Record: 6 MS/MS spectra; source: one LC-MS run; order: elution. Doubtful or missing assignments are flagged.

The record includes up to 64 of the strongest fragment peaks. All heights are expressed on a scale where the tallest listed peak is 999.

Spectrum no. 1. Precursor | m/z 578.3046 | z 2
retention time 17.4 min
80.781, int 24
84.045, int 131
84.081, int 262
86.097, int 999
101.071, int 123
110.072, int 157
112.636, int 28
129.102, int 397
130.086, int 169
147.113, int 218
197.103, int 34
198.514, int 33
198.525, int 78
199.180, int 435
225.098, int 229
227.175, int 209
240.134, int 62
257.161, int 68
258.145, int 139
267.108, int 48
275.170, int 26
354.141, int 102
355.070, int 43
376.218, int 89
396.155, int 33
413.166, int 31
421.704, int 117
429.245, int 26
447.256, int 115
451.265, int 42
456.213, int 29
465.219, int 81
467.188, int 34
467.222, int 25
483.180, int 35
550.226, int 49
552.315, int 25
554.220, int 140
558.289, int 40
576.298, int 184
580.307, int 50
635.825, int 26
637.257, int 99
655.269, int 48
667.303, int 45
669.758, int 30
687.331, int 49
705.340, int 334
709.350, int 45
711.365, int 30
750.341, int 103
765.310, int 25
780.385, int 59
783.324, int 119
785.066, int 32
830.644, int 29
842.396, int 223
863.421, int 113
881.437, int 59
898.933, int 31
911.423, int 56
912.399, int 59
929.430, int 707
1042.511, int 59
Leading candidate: ILSHEEATQK (99%)
Peak labels: 84.045 = immonium E-H2O | 84.081 = immonium K-NH3 | 86.097 = immonium L/I | 101.071 = immonium Q | 110.072 = immonium H | 129.102 = y1-H2O | 130.086 = y1-NH3 | 147.113 = y1 | 197.103 = SH-CO internal | 199.180 = a2 | 225.098 = SH internal | 227.175 = b2 | 257.161 = y2-H2O | 258.145 = y2-NH3 | 267.108 = HE internal | 275.170 = y2 | 354.141 = SHE internal | 376.218 = y3 | 421.704 = y7^2 | 429.245 = y4-H2O | 447.256 = y4 | 451.265 = b4 | 456.213 = y8-H2O^2 | 465.219 = y8^2 | 467.188 = HEEA internal | 467.222 = LSHE internal | 483.180 = SHEE internal | 552.315 = a5 | 558.289 = y5-H2O | 576.298 = y5 | 580.307 = b5 | 687.331 = y6-H2O | 705.340 = y6 | 709.350 = b6 | 780.385 = b7 | 842.396 = y7 | 863.421 = b8-H2O | 881.437 = b8 | 911.423 = y8-H2O | 912.399 = y8-NH3 | 929.430 = y8 | 1042.511 = y9

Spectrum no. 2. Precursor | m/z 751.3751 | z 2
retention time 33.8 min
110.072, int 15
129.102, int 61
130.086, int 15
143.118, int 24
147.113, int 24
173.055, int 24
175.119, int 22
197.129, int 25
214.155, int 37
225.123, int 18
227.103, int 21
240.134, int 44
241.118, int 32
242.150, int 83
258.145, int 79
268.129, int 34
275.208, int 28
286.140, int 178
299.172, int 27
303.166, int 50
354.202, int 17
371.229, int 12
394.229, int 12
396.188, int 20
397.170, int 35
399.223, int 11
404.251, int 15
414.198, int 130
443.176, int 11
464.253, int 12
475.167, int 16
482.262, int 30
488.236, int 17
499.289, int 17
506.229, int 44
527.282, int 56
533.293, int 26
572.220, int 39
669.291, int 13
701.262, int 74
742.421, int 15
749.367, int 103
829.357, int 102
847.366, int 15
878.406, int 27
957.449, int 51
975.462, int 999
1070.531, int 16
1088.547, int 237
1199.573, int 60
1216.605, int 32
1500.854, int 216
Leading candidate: DGLQLPESEEEKK (99%)
Peak labels: 129.102 = y1-H2O | 130.086 = y1-NH3 | 147.113 = y1 | 173.055 = b2 | 214.155 = LQ-CO internal | 227.103 = PE internal | 242.150 = LQ internal | 258.145 = a3 | 268.129 = b3-H2O | 275.208 = y2 | 286.140 = b3 | 299.172 = GLQ internal | 396.188 = b4-H2O | 397.170 = b4-NH3 | 404.251 = y3 | 414.198 = b4 | 443.176 = PESE internal | 475.167 = ESEE internal | 488.236 = y8^2 | 499.289 = a5 | 527.282 = b5 | 533.293 = y4 | 572.220 = PESEE internal | 701.262 = PESEEE internal | 749.367 = y6 | 878.406 = y7 | 957.449 = y8-H2O | 975.462 = y8 | 1070.531 = y9-H2O | 1088.547 = y9 | 1199.573 = y10-NH3 | 1216.605 = y10

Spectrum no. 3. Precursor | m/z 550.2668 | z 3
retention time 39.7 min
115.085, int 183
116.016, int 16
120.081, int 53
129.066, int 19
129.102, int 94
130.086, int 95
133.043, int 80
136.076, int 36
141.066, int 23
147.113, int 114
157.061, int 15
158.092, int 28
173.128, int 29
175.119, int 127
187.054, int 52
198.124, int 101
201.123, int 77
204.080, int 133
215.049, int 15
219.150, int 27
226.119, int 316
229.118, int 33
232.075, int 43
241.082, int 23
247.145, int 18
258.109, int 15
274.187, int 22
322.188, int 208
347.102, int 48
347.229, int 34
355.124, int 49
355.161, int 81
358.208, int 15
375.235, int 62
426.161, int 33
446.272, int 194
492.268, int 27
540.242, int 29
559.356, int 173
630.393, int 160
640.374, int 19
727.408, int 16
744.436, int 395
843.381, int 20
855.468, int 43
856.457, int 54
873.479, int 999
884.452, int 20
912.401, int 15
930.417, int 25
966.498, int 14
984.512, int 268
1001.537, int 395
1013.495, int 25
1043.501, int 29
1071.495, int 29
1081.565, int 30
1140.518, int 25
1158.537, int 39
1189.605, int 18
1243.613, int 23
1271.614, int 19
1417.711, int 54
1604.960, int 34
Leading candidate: C(+57.02)ADIEEDRLAESIK (90%)
Peak labels: 129.102 = y1-H2O | 130.086 = y1-NH3 | 133.043 = a1 | 147.113 = y1 | 204.080 = a2 | 232.075 = b2 | 322.188 = y6-NH3^2 | 347.102 = b3 | 347.229 = y3 | 1189.605 = y10 | 1417.711 = y12

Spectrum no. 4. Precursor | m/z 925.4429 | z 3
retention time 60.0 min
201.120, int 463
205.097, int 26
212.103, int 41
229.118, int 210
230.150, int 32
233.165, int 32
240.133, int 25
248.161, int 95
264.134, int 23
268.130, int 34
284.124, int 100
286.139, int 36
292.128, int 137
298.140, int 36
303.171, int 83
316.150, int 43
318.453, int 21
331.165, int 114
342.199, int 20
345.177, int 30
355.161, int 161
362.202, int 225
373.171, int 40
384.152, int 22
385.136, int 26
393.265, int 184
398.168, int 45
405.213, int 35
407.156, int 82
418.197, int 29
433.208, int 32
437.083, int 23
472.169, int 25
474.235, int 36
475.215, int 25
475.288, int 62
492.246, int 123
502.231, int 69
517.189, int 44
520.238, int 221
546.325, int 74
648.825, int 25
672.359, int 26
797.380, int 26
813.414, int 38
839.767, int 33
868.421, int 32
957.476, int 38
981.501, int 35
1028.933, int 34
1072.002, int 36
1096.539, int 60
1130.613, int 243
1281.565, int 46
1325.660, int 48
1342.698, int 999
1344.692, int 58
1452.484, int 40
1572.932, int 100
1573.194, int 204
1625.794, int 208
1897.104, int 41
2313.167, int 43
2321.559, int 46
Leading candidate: DLSGFIDGTENPADPDERAEVAINTK (90%)
Peak labels: 205.097 = GF internal | 212.103 = NP internal | 229.118 = b2 | 230.150 = y2-H2O | 248.161 = y2 | 284.124 = PAD internal | 286.139 = IDG internal | 292.128 = SGF internal | 298.140 = b3-H2O | 316.150 = b3 | 345.177 = y3-NH3 | 355.161 = b4-H2O | 362.202 = y3 | 373.171 = b4 | 398.168 = NPAD internal | 405.213 = LSGF internal | 433.208 = GFID internal | 475.288 = y4 | 492.246 = a5 | 502.231 = b5-H2O | 520.238 = b5 | 546.325 = y5 | 813.414 = y15^2 | 1130.613 = y10 | 1325.660 = y12-NH3 | 1342.698 = y12

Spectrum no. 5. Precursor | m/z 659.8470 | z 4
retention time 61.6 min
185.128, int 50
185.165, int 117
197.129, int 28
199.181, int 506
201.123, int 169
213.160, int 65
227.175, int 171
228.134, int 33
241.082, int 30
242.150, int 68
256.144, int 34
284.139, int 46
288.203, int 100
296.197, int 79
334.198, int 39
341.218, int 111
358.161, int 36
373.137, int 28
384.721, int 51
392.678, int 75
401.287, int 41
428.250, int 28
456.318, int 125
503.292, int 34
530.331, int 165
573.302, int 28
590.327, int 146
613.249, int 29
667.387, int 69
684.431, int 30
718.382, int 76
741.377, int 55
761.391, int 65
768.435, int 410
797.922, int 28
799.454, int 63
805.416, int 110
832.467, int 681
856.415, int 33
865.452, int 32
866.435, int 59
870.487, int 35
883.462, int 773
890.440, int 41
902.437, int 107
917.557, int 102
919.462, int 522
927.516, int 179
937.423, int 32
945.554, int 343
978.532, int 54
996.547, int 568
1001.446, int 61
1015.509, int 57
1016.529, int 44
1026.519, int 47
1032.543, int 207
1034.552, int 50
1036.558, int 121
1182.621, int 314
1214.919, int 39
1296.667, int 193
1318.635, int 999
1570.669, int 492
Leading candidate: ILSLQEDKEGNLNWLDTHEILR (99%)
Peak labels: 199.181 = a2 | 227.175 = b2 | 288.203 = y2 | 296.197 = b3-H2O | 334.198 = y5^2 | 373.137 = QED internal | 384.721 = y6^2 | 401.287 = y3 | 530.331 = y4 | 667.387 = y5 | 768.435 = y6 | 865.452 = y7-H2O | 866.435 = y7-NH3 | 883.462 = y7 | 927.516 = b8 | 978.532 = y8-H2O | 996.547 = y8 | 1182.621 = y9 | 1296.667 = y10
Likely also present: WKFEC(+57.02)SVLGADVEPIVK [z=3] - 456.318 = y4 | 684.431 = y6 | 799.454 = y7 | 870.487 = y8 | 937.423 = b7

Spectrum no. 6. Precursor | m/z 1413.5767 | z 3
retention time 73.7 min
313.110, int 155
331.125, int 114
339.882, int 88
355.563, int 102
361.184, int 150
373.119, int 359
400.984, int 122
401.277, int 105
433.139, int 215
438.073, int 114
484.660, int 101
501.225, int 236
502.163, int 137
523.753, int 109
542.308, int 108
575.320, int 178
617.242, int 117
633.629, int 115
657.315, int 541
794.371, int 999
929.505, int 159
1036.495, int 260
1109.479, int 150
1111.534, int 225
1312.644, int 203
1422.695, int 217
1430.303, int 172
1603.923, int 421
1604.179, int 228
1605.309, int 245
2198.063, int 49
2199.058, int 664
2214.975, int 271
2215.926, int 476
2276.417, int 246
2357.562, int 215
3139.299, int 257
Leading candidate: (+42.01)-M(+15.99)NESFDDQDTEFTYEIPDC(+57.02)LMDGDYIEIHGVC(+57.02)HGK (60%)
Peak labels: 331.125 = NES internal | 373.119 = PDC(+57.02) internal | 433.139 = b3 | 501.225 = y4 | 502.163 = b4-H2O | 617.242 = PDC(+57.02)LM internal | 657.315 = y6 | 794.371 = y7 | 1036.495 = y9 | 1312.644 = y11 | 2215.926 = y19

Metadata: This sample is of Schistosoma mansoni origin. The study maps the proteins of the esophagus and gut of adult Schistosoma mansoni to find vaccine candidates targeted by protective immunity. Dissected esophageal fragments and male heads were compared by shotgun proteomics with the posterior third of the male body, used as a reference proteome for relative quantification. The sample: material: esophageal fragment; time: adult, 45 days after mouse infection. For digestion, trypsin was used.